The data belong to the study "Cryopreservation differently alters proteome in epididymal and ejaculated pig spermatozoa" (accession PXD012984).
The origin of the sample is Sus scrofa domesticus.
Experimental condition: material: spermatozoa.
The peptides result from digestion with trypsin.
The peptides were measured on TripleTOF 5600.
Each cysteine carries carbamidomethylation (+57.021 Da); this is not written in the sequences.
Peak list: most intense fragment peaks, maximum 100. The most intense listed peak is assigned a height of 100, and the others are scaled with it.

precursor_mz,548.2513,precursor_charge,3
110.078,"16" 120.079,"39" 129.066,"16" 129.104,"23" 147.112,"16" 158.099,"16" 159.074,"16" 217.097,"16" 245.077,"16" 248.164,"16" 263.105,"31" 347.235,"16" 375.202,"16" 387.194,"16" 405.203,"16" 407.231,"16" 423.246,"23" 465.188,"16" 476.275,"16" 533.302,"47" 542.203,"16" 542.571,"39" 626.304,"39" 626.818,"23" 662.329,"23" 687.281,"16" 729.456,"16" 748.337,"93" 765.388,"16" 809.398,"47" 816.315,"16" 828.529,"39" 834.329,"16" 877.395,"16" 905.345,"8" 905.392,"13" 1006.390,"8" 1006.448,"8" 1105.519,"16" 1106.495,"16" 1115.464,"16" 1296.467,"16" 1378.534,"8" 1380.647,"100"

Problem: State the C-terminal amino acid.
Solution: Residue: lysine (K).

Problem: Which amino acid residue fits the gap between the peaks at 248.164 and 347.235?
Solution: Observed 99.071, residue mass 99.068, matched to valine (V).

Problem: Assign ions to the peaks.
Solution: 147.11 [y1 +K] | 248.16 [y2 +T] | 347.24 [y3 +V] | 476.28 [y4 +E] | 533.30 [y5 +G] | 662.33 [y6 +E] | 809.40 [y7 +F] | 405.20 [y7^2] | 626.30 [y11^2] | 1380.65 [y12 +E] | 748.34 [y13^2 +D] | 263.11 [b2 +FD] | 834.33 [b7] | 129.10 [y1-H2O] | 816.32 [b7-H2O] | 1378.53 [b12-NH3] | 542.57 [p-NH3^3] | 245.08 [internal DE] | 120.08 [imm(F)]

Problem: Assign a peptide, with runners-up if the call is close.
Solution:
1) FDEGRNDFEGEVTK (very strong, 99%)

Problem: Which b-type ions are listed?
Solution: b2 and b7.